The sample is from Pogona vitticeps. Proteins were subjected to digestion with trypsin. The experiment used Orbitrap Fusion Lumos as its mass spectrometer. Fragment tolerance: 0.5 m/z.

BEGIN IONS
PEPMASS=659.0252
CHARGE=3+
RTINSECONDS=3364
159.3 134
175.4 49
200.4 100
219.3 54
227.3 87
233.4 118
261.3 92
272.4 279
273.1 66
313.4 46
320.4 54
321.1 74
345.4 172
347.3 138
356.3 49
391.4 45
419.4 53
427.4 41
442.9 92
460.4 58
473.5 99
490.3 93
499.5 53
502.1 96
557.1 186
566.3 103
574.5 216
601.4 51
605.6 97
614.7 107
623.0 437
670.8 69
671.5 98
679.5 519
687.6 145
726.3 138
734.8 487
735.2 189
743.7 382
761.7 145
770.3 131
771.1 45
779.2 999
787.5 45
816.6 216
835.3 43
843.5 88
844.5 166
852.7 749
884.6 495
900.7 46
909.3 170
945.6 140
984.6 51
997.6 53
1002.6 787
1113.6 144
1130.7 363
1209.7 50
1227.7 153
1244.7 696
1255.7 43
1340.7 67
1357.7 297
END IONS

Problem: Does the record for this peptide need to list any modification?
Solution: No reportable modification.

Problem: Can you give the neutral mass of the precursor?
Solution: (m/z − 1.00728) × 3 = 1974.054 Da.

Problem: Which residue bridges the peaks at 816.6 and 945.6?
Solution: It works out to 129.0, which fits glutamate (E) (residue mass 129.0).

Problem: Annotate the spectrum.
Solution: 175.4: y1 +R; 345.4: y3 +GL; 574.5: y5 +TK; 687.6: y6 +I; 816.6: y7 +E; 945.6: y8 +E; 1002.6: y9 +G; 502.1: y9^2; 1130.7: y10 +Q; 566.3: y10^2; 1244.7: y11 +N; 623.0: y11^2; 1357.7: y12 +L; 679.5: y12^2; 743.7: y13^2 +Q; 779.2: y14^2 +A; 852.7: y15^2 +F; 909.3: y16^2 +L; 159.3: b2 +SA; 272.4: b3 +L; 419.4: b4 +F; 490.3: b5 +A; 844.5: b16^2; 984.6: y9-H2O; 1113.6: y10-NH3; 1227.7: y11-NH3; 1340.7: y12-NH3; 843.5: y15-H2O^2; 601.4: b6-NH3; 473.5: y4 or y8^2

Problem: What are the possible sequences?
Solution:
* SALFAQLNQGEEITKGLR (prob. 0.99)